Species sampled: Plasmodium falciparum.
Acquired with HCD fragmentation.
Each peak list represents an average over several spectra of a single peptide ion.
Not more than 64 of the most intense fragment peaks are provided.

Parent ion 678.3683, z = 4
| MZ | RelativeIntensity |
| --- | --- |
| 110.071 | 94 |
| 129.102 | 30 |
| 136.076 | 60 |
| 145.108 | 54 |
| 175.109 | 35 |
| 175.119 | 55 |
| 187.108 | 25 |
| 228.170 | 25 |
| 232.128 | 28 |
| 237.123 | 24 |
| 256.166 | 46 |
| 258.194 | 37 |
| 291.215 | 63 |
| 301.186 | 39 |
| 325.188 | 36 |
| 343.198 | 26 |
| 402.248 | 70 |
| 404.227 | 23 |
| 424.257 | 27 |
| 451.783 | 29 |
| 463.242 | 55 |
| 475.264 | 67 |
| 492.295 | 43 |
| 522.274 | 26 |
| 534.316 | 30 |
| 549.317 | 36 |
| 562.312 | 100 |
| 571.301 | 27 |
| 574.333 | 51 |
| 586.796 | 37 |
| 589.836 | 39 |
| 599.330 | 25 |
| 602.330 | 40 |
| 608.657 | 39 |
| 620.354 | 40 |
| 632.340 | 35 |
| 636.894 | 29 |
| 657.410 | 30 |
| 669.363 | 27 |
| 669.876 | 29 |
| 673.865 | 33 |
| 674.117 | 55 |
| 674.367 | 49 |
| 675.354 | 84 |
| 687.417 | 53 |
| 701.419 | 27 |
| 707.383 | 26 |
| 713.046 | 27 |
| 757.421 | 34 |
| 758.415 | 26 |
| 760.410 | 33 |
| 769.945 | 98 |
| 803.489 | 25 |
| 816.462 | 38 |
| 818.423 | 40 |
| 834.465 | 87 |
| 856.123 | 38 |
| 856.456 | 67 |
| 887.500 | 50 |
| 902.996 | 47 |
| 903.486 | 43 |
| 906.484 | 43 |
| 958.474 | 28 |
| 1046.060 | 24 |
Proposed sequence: [iTRAQ4plex]-LYQASAQHEHEK[iTRAQ4plex]IAELVATQR (0.99)
PTMs: an iTRAQ 4-plex tag on the N-terminus and an iTRAQ 4-plex tag on K12
Calculated monoisotopic mass: 2709.4442 Da
Residues whose order the peaks leave open: Y2-Q3, A6-Q7, K12-I13, T19-Q20
Peak annotations:
mz,ion
110.071,Imm-H
136.076,Imm-Y
145.108,cleaved tag
175.119,y1
258.194,b1
402.248,internal EK[iTRAQ4plex]
404.227,y3
475.264,y4
522.274,b8++
549.317,b3
574.333,y5
586.796,b9++
602.330,y14+++
608.657,b13+++
620.354,b4
632.340,b14+++
636.894,y10++
673.865,parent-H2O++++
674.117,parent-NH3++++
674.367,parent-NH3++++ 13C
675.354,b15+++
687.417,y6
701.419,y11++
707.383,b5
713.046,b16+++
760.410,b6-H2O
769.945,y12++
816.462,y7
818.423,y20+++
834.465,y13++
887.500,y8
902.996,y14++
903.486,b13-H2O++
906.484,b7
1046.060,y17++